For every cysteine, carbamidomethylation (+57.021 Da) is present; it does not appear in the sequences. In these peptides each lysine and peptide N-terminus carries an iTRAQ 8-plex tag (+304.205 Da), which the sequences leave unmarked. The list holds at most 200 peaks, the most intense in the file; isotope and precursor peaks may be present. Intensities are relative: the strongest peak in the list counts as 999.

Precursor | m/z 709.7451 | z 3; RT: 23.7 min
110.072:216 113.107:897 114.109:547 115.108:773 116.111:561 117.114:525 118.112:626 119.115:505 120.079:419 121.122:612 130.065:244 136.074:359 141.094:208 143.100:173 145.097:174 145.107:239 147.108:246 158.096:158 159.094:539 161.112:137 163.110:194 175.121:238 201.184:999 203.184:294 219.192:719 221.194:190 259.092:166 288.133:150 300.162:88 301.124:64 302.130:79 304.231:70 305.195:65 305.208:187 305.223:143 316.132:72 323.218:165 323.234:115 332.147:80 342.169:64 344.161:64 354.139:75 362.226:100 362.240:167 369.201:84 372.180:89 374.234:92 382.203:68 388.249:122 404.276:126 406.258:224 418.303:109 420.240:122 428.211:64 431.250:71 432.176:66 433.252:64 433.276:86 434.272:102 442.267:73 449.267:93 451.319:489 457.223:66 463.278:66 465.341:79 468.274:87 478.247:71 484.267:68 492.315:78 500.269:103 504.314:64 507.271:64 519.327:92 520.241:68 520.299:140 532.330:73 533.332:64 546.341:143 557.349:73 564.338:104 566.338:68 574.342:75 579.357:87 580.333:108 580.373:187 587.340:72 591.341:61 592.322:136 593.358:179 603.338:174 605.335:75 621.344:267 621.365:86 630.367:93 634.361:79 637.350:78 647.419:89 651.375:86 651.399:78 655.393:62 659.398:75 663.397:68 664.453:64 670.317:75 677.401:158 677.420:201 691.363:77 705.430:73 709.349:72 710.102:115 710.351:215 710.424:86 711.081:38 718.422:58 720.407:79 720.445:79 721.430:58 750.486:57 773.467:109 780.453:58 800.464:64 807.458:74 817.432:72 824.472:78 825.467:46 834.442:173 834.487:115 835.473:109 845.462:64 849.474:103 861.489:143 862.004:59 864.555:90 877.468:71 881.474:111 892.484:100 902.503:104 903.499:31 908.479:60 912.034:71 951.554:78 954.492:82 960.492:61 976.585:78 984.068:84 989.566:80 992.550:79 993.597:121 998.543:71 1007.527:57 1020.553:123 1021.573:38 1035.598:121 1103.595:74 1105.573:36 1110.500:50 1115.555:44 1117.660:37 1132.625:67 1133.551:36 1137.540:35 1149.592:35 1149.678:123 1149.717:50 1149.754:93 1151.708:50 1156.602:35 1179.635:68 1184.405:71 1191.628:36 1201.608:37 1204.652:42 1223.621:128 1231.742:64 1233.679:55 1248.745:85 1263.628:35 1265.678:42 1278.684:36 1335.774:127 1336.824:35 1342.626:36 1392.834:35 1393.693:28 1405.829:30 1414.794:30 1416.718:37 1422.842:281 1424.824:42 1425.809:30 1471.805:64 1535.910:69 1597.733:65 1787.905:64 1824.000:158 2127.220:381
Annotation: 175.121: y1+ +R, 864.555: y5+, 993.597: y6+ +E, 1149.678: y8+ +GV, 1248.745: y9+ +V, 1335.774: y10+ +S, 1422.842: y11+ +S, 1535.910: y12+ +I, 861.489: y13++ +W, 406.258: b1+ +T, 705.430: b3+ +WI, 1035.598: b7+, 647.419: y3-NH3+, 976.585: y6-NH3+, 566.338: y8-H2O++, 1231.742: y9-NH3+, 659.398: y10-H2O++, 564.338: a2+, 677.420: a3+, 2127.220: p+, 159.094: W immonium, 113.107: reporter ion, 114.109: reporter ion, 115.108: reporter ion, 116.111: reporter ion, 117.114: reporter ion, 118.112: reporter ion, 119.115: reporter ion, 121.122: reporter ion
Top hit: TWISSVGVESIGKR
How sure: 99%
Mods: only the fixed ones; Elemental formula: C81[13C]14H159N25[15N]2O27; Mass error: -8.2 ppm; Intensity explained: 32%; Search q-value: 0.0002; Source protein: Ribulose bisphosphate carboxylase/oxygenase activase, chloroplastic (Ahy_A02g007075, A0A445EBQ2); Protein positions: 353-366; Measured neutral mass: 2126.213 Da; Order not fixed by the main ion series: S10-K13

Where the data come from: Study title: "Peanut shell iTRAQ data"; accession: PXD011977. Source species: Arachis hypogaea. Cleaved with trypsin. The instrument was TripleTOF 5600.